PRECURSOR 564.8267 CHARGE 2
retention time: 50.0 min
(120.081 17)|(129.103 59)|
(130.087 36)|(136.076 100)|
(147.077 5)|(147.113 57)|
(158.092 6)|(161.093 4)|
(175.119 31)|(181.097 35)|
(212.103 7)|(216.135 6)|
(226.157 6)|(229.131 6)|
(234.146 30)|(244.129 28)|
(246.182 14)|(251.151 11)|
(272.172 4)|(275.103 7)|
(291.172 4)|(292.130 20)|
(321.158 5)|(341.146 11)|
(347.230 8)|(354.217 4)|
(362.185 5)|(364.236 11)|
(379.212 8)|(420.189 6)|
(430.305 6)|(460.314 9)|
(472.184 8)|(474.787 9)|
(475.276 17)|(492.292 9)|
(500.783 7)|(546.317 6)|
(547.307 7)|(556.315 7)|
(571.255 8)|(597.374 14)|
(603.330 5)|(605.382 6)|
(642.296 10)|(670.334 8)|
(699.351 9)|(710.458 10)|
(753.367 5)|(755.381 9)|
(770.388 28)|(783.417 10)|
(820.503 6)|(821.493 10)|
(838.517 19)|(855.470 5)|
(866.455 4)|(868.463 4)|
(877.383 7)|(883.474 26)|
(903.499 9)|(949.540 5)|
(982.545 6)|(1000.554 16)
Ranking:
  KPNEMVALVK, firm
Modified residues: none | Theoretical neutral mass: 1127.6373 Da | Matched intensity: 40% | Bonds covered: 6 of 9
Fragment ions: y1-H2O = 129.103, y1 = 147.113, y1-NH3 = 130.087, b7 = 770.388, b8 = 883.474, b5-NH3(2+) = 292.130, y9 = 1000.554, y2 = 246.182, int(PNE) = 341.146, int(PNEMVA) = 642.296, y8 = 903.499, b6 = 699.351, int(PNEMV) = 571.255, int(PNEM) = 472.184, prec-NH3(2+) = 556.315, y9(2+) = 500.783, y4 = 430.305, b2 = 226.157, b9 = 982.545, b7-NH3 = 753.367, b8-NH3 = 866.455

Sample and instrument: Organism of origin: Bombyx mori. Cryo-milled whole animals lysed in LDS/DTT, short NuPAGE gel run, in-gel trypsin digestion, C18 StageTips; 50 cm C18 nanoLC, Orbitrap Exploris 480, positive mode, top-20 DDA; MaxQuant LFQ. Experimental condition: material: whole animal; time: pupa, day 3 post-pupation; stage: pupa. Proteins were cut into peptides with trypsin. Fragmentation by HCD; spectra measured on Orbitrap Exploris 480.